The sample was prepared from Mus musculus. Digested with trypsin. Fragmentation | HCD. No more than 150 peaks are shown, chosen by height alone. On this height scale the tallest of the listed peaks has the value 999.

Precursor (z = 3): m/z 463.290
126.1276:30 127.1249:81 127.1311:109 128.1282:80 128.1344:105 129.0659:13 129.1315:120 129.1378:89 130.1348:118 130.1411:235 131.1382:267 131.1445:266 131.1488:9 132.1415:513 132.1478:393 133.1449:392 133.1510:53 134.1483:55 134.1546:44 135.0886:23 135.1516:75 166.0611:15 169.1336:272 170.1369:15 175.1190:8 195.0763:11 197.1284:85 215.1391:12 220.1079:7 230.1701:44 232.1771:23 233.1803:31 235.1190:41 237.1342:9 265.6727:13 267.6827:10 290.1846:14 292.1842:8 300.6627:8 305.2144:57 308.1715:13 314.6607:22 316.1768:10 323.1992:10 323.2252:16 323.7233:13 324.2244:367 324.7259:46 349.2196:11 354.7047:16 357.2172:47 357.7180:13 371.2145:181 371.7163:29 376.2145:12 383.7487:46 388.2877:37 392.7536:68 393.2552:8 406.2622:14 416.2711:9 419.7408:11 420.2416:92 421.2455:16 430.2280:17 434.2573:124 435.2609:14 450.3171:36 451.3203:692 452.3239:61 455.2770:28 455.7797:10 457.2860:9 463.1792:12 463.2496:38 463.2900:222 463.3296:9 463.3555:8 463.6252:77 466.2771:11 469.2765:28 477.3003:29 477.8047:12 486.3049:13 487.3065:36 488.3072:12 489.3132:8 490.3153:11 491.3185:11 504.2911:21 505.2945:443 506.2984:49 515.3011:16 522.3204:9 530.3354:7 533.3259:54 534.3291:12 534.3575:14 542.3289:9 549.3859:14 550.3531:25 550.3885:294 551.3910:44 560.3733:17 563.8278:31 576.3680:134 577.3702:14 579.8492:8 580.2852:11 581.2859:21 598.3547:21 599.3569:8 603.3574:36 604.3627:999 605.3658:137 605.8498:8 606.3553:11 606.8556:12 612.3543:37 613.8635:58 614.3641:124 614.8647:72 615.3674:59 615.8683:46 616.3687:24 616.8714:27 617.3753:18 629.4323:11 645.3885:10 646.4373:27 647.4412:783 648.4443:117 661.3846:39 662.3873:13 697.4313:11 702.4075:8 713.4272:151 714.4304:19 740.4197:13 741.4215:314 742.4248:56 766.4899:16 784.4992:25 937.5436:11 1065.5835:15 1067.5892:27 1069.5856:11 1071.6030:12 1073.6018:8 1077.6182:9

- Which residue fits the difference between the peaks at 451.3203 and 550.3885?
  The residue mass of valine (V) is 99.0684, which matches the gap of 99.0682.

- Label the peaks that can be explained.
  451.32: y1 +K[TMTpro], 550.39: y2 +V, 647.44: y3 +P, 324.22: y3^2, 784.50: y4 +H, 392.75: y4^2, 434.26: b1 +[TMTpro]-E, 505.29: b2 +A, 604.36: b3 +V, 741.42: b4 +H, 371.21: b4^2, 419.74: b5^2 +P, 937.54: b6 +V, 469.28: b6^2, 629.43: y3-H2O, 766.49: y4-H2O, 406.26: a1, 477.30: a2, 576.37: a3, 713.43: a4, 457.29: parent-H2O^3, 463.29: parent^3, 169.13: PV-CO internal, 197.13: PV internal, 235.12: HP internal, 237.13: VH internal, 308.17: AVH internal, 305.21: whole tag, 126.13: tag reporter, 127.12: tag reporter, 127.13: tag reporter, 128.13: tag reporter, 128.13: tag reporter, 129.13: tag reporter, 129.14: tag reporter, 130.13: tag reporter, 130.14: tag reporter, 131.14: tag reporter, 131.14: tag reporter, 131.15: tag reporter, 132.14: tag reporter, 132.15: tag reporter, 133.14: tag reporter, 133.15: tag reporter, 134.15: tag reporter, 134.15: tag reporter, 135.15: tag reporter, 170.14: PV-CO internal+i, 324.73: y3^2+i, 371.72: b4^2+i, 393.26: y4^2+i, 435.26: b1+i, 452.32: y1+i, 463.63: parent^3+i, 506.30: b2+i, 551.39: y2+i, 577.37: a3+i, 605.37: b3+i, 648.44: y3+i, 714.43: a4+i, 742.42: b4+i

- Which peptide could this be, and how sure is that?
  [TMTpro]-EAVHPVK[TMTpro]
Est. probability: 99%

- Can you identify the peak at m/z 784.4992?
  The annotation at m/z 784.4992 is y4, which stands for the last 4 residues (HPVK), charge 1+.

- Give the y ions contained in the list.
  y1, y2, y3 and y4.

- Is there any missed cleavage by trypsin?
  There are none.